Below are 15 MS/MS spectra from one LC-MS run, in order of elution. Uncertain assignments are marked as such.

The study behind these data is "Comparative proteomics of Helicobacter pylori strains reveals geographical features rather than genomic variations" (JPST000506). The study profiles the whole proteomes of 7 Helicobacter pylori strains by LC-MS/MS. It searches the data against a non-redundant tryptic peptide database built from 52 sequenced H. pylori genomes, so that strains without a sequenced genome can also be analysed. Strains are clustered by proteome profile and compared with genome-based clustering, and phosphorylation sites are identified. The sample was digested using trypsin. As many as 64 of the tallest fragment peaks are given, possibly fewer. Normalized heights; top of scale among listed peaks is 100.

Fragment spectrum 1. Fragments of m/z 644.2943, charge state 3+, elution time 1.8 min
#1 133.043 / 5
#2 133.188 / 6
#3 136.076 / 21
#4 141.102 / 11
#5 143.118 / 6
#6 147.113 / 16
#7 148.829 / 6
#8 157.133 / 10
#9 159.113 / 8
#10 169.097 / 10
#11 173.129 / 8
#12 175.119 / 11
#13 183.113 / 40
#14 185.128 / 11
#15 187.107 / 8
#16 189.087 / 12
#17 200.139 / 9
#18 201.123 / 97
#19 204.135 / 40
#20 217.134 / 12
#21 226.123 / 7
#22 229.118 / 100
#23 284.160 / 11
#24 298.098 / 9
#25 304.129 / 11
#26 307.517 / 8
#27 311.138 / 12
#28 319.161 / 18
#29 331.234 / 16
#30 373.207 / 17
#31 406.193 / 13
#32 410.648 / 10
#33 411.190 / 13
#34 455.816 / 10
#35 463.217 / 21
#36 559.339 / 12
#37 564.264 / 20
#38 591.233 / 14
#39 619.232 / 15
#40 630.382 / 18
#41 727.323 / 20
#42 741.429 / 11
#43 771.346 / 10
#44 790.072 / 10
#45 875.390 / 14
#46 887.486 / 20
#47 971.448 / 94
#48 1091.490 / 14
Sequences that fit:
1) IDISSFC[Carbamidomethyl]HPFYTGSDK[Carbamidomethyl] [0.60]
2) IDISSFC[Carbamidomethyl]HPFYTGSD[Carbamidomethyl]K [0.15]
3) another sequence or form [0.25]
Identified fragments under the best match:
- 204.14: y1+
- 319.16: y2+
- 406.19: y3+
- 463.22: y4+
- 564.26: y5+
- 727.32: y6+
- 971.45: y8+
- 229.12: b2+
- 187.11: y1-NH3+
- 1091.49: y9-NH3+
- 201.12: a2+
- 298.10: int(C[Carbamidomethyl]H)
- 311.14: int(FY)
- 133.04: imm C(cam)
- 136.08: imm Y

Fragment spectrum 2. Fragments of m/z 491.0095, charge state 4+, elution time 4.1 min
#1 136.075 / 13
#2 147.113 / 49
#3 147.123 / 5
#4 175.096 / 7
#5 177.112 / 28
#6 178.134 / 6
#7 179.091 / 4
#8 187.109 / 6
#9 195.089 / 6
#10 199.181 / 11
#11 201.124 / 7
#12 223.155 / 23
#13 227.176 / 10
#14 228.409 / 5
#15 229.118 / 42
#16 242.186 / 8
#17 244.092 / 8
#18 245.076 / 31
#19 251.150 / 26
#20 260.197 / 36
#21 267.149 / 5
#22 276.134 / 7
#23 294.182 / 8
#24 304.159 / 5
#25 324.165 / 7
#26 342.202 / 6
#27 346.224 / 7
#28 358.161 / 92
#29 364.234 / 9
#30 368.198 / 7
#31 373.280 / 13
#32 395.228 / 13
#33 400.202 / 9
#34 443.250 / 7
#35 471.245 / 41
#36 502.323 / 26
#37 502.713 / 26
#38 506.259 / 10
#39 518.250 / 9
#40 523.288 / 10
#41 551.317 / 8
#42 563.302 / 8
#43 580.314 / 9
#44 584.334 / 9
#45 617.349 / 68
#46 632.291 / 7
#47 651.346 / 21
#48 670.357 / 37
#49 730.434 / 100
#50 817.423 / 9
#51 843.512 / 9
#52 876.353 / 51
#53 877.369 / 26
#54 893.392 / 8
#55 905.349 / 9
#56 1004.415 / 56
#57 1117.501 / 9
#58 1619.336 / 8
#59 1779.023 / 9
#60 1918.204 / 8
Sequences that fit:
1) VSHGHNEDQILLDELLK with an M+1 precursor [0.99]
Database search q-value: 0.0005
Identified fragments:
- 147.11: y1+
- 260.20: y2+
- 373.28: y3+
- 502.32: y4+
- 617.35: y5+
- 730.43: y6+
- 843.51: y7+
- 187.11: b2+
- 324.17: b3+
- 518.25: b5+
- 632.29: b6+
- 876.35: b8+
- 1004.42: b9+
- 502.71: b9++
- 1117.50: b10+
- 242.19: y2-H2O+
- 195.09: int(HG)
- 199.18: int(IL-CO)
- 201.12: int(LD-CO)
- 227.18: int(IL)
- 229.12: int(LD)
- 244.09: int(NE)
- 245.08: int(ED)
- 342.20: int(LLD)
- 358.16: int(LDE)
- 471.25: int(LLDE)

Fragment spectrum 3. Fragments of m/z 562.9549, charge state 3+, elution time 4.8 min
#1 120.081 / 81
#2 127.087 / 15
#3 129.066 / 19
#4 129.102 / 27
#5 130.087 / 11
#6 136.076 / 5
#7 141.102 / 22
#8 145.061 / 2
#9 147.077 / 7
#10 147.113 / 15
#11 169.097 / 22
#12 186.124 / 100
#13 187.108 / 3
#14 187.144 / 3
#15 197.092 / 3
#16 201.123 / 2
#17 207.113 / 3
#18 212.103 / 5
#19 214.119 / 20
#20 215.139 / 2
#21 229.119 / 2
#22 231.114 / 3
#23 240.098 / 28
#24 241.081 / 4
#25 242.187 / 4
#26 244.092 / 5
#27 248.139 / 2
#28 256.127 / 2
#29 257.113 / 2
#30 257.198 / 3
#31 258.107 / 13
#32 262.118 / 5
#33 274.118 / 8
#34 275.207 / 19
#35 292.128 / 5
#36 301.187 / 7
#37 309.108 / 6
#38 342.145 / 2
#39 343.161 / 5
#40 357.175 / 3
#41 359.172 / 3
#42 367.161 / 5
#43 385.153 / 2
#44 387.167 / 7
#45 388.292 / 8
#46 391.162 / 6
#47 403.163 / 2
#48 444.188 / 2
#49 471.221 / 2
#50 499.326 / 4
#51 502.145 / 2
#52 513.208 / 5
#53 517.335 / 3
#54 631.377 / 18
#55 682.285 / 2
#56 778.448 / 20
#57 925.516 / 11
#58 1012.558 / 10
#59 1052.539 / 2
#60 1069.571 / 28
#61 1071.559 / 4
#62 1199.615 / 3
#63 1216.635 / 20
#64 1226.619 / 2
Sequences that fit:
1) NVEQFGSFFNEIKK [0.99]
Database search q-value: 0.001
Cleavage: one end was not made by the enzyme
Identified fragments:
- 147.11: y1+
- 275.21: y2+
- 388.29: y3+
- 517.34: y4+
- 631.38: y5+
- 778.45: y6+
- 925.52: y7+
- 1069.57: y9+
- 1216.64: y10+
- 214.12: b2+
- 343.16: b3+
- 471.22: b4+
- 129.10: y1-H2O+
- 130.09: y1-NH3+
- 257.20: y2-H2O+
- 499.33: y4-H2O+
- 1052.54: y9-NH3+
- 1199.62: y10-NH3+
- 197.09: b2-NH3+
- 186.12: a2+
- 145.06: int(GS)
- 201.12: int(VE-CO)
- 229.12: int(VE)
- 240.10: int(EQ-H2O)
- 242.19: int(IK)
- 244.09: int(NE)
- 258.11: int(EQ)
- 262.12: int(FN)
- 274.12: int(FGS-H2O)
- 292.13: int(FGS)
- 357.18: int(VEQ)
- 391.16: int(FNE)
- 120.08: imm F

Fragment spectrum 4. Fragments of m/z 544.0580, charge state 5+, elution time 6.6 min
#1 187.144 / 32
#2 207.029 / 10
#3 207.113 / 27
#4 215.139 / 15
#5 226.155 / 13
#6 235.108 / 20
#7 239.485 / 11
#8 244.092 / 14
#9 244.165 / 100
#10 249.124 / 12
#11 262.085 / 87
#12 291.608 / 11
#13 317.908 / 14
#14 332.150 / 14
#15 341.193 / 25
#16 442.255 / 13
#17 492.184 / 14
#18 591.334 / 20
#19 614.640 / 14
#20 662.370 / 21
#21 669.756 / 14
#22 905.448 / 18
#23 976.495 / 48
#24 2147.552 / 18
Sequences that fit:
1) TC[Carbamidomethyl]FTADATGHTMLYAVANEALHH[Carbamidomethyl]K [0.35]
2) another sequence or form [0.65]
Identified fragments:
- 341.19: y2+
- 591.33: y4+
- 662.37: y5+
- 905.45: y7+
- 976.50: y8+
- 262.09: b2+
- 492.18: b4-H2O+

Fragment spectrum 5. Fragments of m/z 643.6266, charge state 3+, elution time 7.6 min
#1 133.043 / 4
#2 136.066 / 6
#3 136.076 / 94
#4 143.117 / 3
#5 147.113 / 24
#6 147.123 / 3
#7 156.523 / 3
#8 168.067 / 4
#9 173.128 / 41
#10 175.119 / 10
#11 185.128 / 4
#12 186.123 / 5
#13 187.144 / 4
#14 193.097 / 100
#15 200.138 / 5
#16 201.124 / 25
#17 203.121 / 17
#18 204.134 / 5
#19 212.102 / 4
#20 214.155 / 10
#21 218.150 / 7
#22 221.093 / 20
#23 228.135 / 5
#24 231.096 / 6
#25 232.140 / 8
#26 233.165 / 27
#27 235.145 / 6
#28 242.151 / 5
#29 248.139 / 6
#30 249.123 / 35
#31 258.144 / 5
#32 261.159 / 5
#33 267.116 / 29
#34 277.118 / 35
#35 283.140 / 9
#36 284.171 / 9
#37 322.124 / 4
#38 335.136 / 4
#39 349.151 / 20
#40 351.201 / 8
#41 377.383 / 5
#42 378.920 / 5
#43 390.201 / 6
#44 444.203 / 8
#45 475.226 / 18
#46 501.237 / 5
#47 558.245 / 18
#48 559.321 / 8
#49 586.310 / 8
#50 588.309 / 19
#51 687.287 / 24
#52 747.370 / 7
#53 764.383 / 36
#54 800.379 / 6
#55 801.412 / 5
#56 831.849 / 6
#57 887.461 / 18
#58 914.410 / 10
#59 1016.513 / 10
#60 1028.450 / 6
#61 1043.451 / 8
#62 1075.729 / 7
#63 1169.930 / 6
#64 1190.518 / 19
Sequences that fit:
1) GYQLFEFENLENC[Carbamidomethyl]HK with an M+1 precursor [0.98]
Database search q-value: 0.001
Identified fragments:
- 147.11: y1+
- 284.17: y2+
- 444.20: y3+
- 558.25: y4+
- 687.29: y5+
- 800.38: y6+
- 914.41: y7+
- 1043.45: y8+
- 1190.52: y9+
- 221.09: b2+
- 349.15: b3+
- 335.14: y5-H2O++
- 193.10: a2+
- 200.14: int(NL-CO)
- 214.16: int(QL-CO)
- 228.14: int(NL)
- 233.17: int(LF-CO)
- 242.15: int(QL)
- 249.12: int(FE-CO)
- 261.16: int(LF)
- 277.12: int(FE)
- 390.20: int(LFE)
- 133.04: imm C(cam)
- 136.08: imm Y

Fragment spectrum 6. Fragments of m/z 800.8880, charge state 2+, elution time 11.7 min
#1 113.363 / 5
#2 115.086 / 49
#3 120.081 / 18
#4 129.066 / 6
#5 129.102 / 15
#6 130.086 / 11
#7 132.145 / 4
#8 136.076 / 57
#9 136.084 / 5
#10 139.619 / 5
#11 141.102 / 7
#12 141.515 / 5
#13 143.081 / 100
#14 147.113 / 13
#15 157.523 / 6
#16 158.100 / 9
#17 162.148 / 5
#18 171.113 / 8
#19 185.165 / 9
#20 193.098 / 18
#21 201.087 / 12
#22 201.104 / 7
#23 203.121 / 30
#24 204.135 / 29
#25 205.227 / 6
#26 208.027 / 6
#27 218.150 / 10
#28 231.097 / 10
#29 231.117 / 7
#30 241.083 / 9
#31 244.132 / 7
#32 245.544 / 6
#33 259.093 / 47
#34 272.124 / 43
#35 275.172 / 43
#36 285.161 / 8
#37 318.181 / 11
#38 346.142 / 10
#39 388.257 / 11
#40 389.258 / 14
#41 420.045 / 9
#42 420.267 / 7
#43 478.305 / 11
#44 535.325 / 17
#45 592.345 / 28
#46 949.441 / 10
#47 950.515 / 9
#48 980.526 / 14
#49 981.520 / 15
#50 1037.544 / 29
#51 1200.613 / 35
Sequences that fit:
1) AAEEYSM[Carbamidomethyl]NLGFLAK [0.30]
2) AAEEYSMNLGFLAK[Carbamidomethyl] [0.10]
3) another sequence or form [0.60]
Identified fragments under the best match:
- 147.11: y1+
- 218.15: y2+
- 478.31: y4+
- 535.33: y5+
- 950.52: y8+
- 1037.54: y9+
- 1200.61: y10+
- 143.08: b2+
- 272.12: b3+
- 129.10: y1-H2O+
- 130.09: y1-NH3+
- 115.09: a2+
- 244.13: a3+
- 171.11: int(LG)
- 201.09: int(AE)
- 231.10: int(EE-CO)
- 241.08: int(EE-H2O)
- 259.09: int(EE)
- 318.18: int(LGF)
- 120.08: imm F
- 136.08: imm Y

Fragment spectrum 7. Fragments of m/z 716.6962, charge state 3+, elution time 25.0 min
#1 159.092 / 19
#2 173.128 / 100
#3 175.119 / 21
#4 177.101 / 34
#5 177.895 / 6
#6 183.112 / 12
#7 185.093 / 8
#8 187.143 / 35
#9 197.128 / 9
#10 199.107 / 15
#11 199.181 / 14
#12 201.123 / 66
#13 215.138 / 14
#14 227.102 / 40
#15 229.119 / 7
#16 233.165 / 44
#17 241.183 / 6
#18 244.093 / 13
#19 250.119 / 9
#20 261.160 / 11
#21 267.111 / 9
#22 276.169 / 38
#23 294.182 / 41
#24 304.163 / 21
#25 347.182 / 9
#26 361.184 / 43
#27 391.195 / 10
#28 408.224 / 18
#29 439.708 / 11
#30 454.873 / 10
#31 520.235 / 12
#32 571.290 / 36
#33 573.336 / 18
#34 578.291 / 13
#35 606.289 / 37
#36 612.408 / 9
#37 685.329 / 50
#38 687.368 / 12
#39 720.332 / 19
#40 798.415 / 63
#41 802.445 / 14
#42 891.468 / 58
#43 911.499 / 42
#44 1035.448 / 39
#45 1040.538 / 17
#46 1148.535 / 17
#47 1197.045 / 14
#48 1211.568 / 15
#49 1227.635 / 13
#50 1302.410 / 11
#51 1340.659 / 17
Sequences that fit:
1) VTPELEHNWEIINYNFK with an M+2 precursor [0.99]
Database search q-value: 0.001
Identified fragments:
- 294.18: y2+
- 408.22: y3+
- 571.29: y4+
- 685.33: y5+
- 798.42: y6+
- 911.50: y7+
- 1040.54: y8+
- 1340.66: y10+
- 201.12: b2+
- 276.17: y2-H2O+
- 391.20: y3-NH3+
- 183.11: b2-H2O+
- 173.13: a2+
- 199.11: int(TP)
- 227.10: int(PE)
- 606.29: int(PELEH)
- 720.33: int(PELEHN)
- 159.09: imm W

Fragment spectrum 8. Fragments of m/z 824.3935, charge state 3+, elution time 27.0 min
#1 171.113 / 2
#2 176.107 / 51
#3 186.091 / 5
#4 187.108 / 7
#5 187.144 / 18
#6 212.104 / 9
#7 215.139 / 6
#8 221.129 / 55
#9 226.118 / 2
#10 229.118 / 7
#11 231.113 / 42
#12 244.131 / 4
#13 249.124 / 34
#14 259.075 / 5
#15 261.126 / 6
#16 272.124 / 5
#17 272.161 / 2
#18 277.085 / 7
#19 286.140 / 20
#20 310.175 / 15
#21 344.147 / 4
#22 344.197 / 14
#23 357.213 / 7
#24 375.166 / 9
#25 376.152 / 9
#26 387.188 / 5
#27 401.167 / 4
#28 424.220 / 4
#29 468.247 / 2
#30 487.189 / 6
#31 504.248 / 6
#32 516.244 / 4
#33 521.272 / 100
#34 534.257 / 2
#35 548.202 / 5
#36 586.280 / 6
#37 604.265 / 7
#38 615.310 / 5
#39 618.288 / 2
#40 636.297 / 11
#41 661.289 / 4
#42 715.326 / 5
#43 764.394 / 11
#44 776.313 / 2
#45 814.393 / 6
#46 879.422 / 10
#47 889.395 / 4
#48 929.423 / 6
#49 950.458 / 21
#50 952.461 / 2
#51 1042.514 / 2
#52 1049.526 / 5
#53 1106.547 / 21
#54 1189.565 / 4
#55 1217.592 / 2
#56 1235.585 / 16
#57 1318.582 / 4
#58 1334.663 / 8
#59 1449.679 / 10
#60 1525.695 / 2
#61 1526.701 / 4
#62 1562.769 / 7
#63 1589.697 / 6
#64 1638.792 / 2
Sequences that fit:
1) FTLGDVEM[Oxidation]LDVEGVADKDPNYK [0.65]
2) FTLGDM[Oxidation]EVLDVEGVADKDPNYK [0.20]
Identified fragments under the best match:
- 310.18: y2+
- 424.22: y3+
- 521.27: y4+
- 636.30: y5+
- 764.39: y6+
- 879.42: y7+
- 950.46: y8+
- 1049.53: y9+
- 1106.55: y10+
- 1235.59: y11+
- 1334.66: y12+
- 1449.68: y13+
- 1562.77: y14+
- 249.12: b2+
- 534.26: b5+
- 504.25: y4-NH3+
- 1217.59: y11-H2O+
- 231.11: b2-H2O+
- 344.20: b3-H2O+
- 516.24: b5-H2O+
- 615.31: b6-H2O+
- 221.13: a2+
- 171.11: int(LG)
- 187.14: int(TL-CO)
- 212.10: int(PN)
- 215.14: int(TL)
- 229.12: int(VE)
- 244.13: int(DK)
- 259.08: int(EM[Oxidation]-H2O)
- 261.13: int(M[Oxidation]L)
- 272.12: int(GDV)
- 272.16: int(TLG)
- 277.09: int(EM[Oxidation])
- 286.14: int(LGD)
- 344.15: int(DVE)
- 375.17: int(PNY)
- 376.15: int(VEM[Oxidation])
- 387.19: int(TLGD)
- 401.17: int(GDVE)

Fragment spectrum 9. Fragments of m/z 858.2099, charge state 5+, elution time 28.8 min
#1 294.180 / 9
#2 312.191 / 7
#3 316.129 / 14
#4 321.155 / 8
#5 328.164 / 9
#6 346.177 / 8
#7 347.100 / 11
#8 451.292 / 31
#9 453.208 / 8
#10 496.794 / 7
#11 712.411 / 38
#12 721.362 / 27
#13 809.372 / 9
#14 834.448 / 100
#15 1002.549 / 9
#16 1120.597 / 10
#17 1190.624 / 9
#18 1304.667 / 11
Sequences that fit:
1) VAGEHNILPASTNPTIPFTVNTEAEHMDM[Oxidation]LMVC[Carbamidomethyl]HHLDK with an M+1 precursor [0.20]
2) VAGEHNILPASTNPTIPFTVNTEAEHM[Oxidation]DMLMVC[Carbamidomethyl]HHLDK with an M+1 precursor [0.20]
3) VAGEHNILPASTNPTIPFTVNTEAEHMDMLM[Oxidation]VC[Carbamidomethyl]HHLDK with an M+1 precursor [0.15]
4) another sequence or form [0.45]
Identified fragments under the best match:
- 809.37: y6+
- 721.36: b7+
- 834.45: b8+
- 1002.55: b10+
- 1190.62: b12+
- 1304.67: b13+
- 294.18: int(PTI-H2O)
- 312.19: int(PTI)
- 328.16: int(PFT-H2O)
- 346.18: int(PFT)

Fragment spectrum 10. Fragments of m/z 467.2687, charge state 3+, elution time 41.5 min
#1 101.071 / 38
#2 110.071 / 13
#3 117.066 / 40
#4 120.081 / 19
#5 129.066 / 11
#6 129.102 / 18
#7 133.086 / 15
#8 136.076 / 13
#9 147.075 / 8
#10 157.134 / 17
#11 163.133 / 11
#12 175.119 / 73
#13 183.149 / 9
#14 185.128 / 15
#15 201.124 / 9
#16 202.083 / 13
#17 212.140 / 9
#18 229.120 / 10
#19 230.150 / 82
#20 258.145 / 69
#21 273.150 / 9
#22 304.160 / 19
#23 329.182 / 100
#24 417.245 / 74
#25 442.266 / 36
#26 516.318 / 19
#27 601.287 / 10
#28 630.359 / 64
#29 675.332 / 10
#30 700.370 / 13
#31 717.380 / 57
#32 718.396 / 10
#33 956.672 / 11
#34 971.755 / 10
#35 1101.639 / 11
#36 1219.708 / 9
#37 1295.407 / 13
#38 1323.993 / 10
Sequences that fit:
1) [Carbamidomethyl]-SLALQLSNVLER [0.75]
2) another sequence or form [0.25]
Identified fragments:
- 175.12: y1+
- 304.16: y2+
- 417.25: y3+
- 516.32: y4+
- 630.36: y5+
- 258.15: b2+
- 329.18: b3+
- 442.27: b4+
- 117.07: a1+
- 230.15: a2+
- 157.13: int(LA-CO)
- 185.13: int(LA)
- 201.12: int(LS)
- 202.08: int(SN)
- 101.07: imm Q

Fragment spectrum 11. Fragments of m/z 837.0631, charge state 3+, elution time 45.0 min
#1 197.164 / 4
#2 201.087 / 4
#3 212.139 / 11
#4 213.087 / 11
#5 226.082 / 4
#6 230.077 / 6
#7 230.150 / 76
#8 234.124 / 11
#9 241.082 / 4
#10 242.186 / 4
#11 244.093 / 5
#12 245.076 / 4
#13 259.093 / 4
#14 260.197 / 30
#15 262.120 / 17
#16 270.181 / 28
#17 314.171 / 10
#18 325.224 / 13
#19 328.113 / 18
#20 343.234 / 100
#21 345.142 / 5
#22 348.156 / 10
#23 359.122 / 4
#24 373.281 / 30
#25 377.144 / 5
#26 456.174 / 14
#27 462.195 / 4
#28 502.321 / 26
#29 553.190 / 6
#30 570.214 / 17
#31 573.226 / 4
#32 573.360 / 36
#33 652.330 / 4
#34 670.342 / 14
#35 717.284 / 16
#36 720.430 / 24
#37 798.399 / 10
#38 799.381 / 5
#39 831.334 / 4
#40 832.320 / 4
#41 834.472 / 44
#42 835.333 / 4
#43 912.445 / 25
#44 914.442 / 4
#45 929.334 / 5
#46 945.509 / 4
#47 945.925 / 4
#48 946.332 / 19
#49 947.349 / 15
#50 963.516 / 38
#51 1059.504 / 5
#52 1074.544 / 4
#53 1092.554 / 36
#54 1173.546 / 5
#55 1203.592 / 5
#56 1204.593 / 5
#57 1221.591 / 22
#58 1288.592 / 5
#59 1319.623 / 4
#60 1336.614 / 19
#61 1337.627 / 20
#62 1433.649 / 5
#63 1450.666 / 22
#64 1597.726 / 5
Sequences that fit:
1) SK[Methyl]IPDDQNFNDEEENFAELLK [0.90]
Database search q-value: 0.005
Identified fragments:
- 260.20: y2+
- 373.28: y3+
- 502.32: y4+
- 573.36: y5+
- 720.43: y6+
- 834.47: y7+
- 963.52: y8+
- 1092.55: y9+
- 1221.59: y10+
- 1336.61: y11+
- 1450.67: y12+
- 1597.73: y13+
- 799.38: y13++
- 230.15: b2+
- 343.23: b3+
- 670.34: b6+
- 798.40: b7+
- 912.45: b8+
- 1059.50: b9+
- 1173.55: b10+
- 1288.59: b11+
- 242.19: y2-H2O+
- 945.51: y8-H2O+
- 1074.54: y9-H2O+
- 1203.59: y10-H2O+
- 1433.65: y12-NH3+
- 212.14: b2-H2O+
- 325.22: b3-H2O+
- 652.33: b6-H2O+
- 201.09: int(AE)
- 213.09: int(PD)
- 230.08: int(ND)
- 234.12: int(NF-CO)
- 241.08: int(EE-H2O)
- 244.09: int(DQ)
- 245.08: int(DE)
- 259.09: int(EE)
- 262.12: int(NF)
- 314.17: int(AEL)
- 328.11: int(PDD)
- 348.16: int(FAE)
- 359.12: int(DDQ)
- 377.14: int(FND)
- 456.17: int(PDDQ)
- 462.20: int(ENFA)
- 570.21: int(PDDQN)
- 717.28: int(PDDQNF)
- 1204.59: y10-H2O+ 13C
- 1337.63: y11+ 13C

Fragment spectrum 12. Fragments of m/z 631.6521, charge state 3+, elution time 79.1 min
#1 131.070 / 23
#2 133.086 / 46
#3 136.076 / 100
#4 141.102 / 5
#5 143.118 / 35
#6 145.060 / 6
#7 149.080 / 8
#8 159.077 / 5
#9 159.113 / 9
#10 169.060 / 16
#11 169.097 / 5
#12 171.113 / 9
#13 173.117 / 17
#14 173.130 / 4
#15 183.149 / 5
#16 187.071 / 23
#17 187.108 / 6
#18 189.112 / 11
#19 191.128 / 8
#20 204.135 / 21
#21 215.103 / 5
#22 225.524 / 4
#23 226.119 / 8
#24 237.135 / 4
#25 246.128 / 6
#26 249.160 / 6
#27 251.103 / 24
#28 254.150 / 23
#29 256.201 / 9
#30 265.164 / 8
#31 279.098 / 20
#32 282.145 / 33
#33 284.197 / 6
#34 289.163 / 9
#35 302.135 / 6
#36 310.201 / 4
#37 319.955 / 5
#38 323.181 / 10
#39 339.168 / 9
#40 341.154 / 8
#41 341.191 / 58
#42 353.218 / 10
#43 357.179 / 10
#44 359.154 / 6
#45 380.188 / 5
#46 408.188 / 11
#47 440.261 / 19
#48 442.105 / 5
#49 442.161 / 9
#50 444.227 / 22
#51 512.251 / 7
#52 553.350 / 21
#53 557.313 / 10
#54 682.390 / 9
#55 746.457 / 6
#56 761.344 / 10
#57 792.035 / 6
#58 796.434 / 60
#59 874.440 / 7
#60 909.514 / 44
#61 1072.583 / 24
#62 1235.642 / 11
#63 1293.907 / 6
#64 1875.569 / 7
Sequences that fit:
1) EGLGSVDYYINELVHK[Carbamidomethyl] [0.75]
2) another sequence or form [0.25]
Identified fragments:
- 204.14: y1+
- 341.19: y2+
- 440.26: y3+
- 553.35: y4+
- 682.39: y5+
- 796.43: y6+
- 909.51: y7+
- 1072.58: y8+
- 1235.64: y9+
- 187.07: b2+
- 357.18: b4+
- 187.11: y1-NH3+
- 323.18: y2-H2O+
- 169.06: b2-H2O+
- 282.15: b3-H2O+
- 339.17: b4-H2O+
- 159.08: a2+
- 143.12: int(GL-CO)
- 145.06: int(GS)
- 171.11: int(GL)
- 215.10: int(VD)
- 237.14: int(VH)
- 251.10: int(DY-CO)
- 279.10: int(DY)
- 302.14: int(SVD)
- 359.15: int(GSVD)
- 442.16: int(DYY)
- 136.08: imm Y

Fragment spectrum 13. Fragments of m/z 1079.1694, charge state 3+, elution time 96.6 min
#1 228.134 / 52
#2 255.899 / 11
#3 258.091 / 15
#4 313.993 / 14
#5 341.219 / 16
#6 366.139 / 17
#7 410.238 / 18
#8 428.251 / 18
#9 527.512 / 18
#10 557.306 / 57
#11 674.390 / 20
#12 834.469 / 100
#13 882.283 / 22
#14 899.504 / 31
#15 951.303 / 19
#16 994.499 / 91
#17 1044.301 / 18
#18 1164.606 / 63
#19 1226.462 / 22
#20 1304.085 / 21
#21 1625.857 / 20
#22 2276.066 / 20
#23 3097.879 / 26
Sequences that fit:
1) [Carbamidomethyl]-GIISFVGSVPC[Carbamidomethyl]YDC[Carbamidomethyl]GEC[Carbamidomethyl]IAVC[Carbamidomethyl]PVGALSYK [0.40]
2) another sequence or form [0.60]
Identified fragments:
- 834.47: y8+
- 994.50: y9+
- 1164.61: y11+
- 228.13: b2+
- 341.22: b3+
- 428.25: b4+
- 674.39: b6+
- 410.24: b4-H2O+
- 557.31: b5-H2O+
- 899.50: b9-H2O+
- 258.09: int(PC[Carbamidomethyl])

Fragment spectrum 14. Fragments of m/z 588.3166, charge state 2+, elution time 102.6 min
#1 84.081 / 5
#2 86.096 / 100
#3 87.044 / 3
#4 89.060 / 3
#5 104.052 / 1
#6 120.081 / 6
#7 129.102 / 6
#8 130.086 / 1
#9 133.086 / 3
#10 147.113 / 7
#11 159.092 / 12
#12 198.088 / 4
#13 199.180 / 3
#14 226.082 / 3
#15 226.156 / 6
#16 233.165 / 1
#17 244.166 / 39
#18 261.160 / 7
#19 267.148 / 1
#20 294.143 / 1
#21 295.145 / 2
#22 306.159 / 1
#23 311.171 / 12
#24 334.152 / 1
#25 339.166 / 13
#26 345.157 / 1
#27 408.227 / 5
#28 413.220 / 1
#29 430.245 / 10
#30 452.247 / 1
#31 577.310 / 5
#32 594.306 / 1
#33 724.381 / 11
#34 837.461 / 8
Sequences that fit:
1) N[Ammonia-loss]GAILFFWPK [0.70]
2) another sequence or form [0.30]
Identified fragments:
- 147.11: y1+
- 244.17: y2+
- 430.25: y3+
- 577.31: y4+
- 724.38: y5+
- 837.46: y6+
- 226.08: b3+
- 339.17: b4+
- 452.25: b5+
- 129.10: y1-H2O+
- 130.09: y1-NH3+
- 226.16: y2-H2O+
- 413.22: y3-NH3+
- 198.09: a3+
- 311.17: a4+
- 233.17: int(LF-CO)
- 261.16: int(LF)
- 267.15: int(FF-CO)
- 295.15: int(FF)
- 408.23: int(LFF)
- 594.31: int(LFFW)
- 84.08: imm K-NH3
- 86.10: imm L/I
- 120.08: imm F
- 159.09: imm W

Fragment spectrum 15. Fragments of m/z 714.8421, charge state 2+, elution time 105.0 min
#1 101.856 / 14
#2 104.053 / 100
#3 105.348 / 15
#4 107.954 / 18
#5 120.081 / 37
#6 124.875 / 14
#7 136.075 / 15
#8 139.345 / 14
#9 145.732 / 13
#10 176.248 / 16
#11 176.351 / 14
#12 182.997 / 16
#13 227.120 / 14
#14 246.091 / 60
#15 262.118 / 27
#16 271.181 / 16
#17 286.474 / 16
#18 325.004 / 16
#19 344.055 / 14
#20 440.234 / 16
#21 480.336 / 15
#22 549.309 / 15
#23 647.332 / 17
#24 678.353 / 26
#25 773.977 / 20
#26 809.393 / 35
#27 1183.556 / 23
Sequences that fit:
1) MNFNLMENFRL [0.90]
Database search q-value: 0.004
Cleavage: one end was not made by the enzyme
Identified fragments:
- 549.31: y4+
- 678.35: y5+
- 809.39: y6+
- 246.09: b2+
- 271.18: y2-NH3+
- 262.12: int(NF)
- 104.05: imm M
- 120.08: imm F